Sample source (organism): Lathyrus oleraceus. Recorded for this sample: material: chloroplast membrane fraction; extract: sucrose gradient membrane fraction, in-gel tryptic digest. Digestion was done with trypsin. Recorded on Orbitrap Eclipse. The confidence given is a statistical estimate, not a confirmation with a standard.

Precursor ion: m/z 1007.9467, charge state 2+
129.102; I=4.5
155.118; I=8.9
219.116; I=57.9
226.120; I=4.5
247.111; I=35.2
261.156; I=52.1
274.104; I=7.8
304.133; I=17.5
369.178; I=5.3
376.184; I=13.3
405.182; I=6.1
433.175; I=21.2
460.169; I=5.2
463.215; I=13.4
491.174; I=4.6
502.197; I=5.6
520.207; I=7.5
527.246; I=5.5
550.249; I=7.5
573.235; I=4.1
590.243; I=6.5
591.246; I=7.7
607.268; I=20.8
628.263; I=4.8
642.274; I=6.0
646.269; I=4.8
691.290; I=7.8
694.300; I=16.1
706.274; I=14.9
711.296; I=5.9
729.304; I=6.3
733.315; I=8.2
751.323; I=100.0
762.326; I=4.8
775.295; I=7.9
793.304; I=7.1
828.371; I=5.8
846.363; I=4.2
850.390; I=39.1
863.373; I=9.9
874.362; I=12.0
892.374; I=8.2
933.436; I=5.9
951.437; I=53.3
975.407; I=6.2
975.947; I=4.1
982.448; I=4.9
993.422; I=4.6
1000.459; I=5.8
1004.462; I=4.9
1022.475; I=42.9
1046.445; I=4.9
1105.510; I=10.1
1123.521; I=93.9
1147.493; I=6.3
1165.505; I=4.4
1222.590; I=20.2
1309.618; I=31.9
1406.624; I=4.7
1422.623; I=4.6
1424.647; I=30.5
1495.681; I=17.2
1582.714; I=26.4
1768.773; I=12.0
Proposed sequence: M(ox)VGESADSVTATVGSGSSN(deam)NK
Estimated probability: 95%
Modifications: oxidation on M1 and deamidation on N19
Precursor mass error: -0.4 ppm
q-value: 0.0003
Order taken from the database: M1-V2, N20-K21
Fragment ions: y1-H2O = 129.102 | a2 = 219.116 | b2 = 247.111 | y2 = 261.156 | internal GES = 274.104 | b3 = 304.133 | b4-CH4SO = 369.178 | y3 = 376.184 | a4 = 405.182 | b4 = 433.175 | y4 = 463.215 | b5-H2O = 502.197 | b5 = 520.207 | b6-CH4SO = 527.246 | y5 = 550.249 | b6-H2O = 573.235 | y6-NH3 = 590.243 | b6 = 591.246 | y6 = 607.268 | b7-CH4SO = 642.274 | y7 = 694.300 | b7 = 706.274 | b8-CH4SO = 729.304 | y8-H2O = 733.315 | y8 = 751.323 | b8-H2O = 775.295 | b8 = 793.304 | b9-CH4SO = 828.371 | y9 = 850.390 | b9-H2O = 874.362 | b9 = 892.374 | y10-H2O = 933.436 | y10 = 951.437 | b10-H2O = 975.407 | precursor-CH4SO++ = 975.947 | b10 = 993.422 | b11-CH4SO = 1000.459 | y11-H2O = 1004.462 | y11 = 1022.475 | b11-H2O = 1046.445 | y12-H2O = 1105.510 | y12 = 1123.521 | b12-H2O = 1147.493 | b12 = 1165.505 | y13 = 1222.590 | y14 = 1309.618 | y15 = 1424.647 | y16 = 1495.681 | y17 = 1582.714 | y19 = 1768.773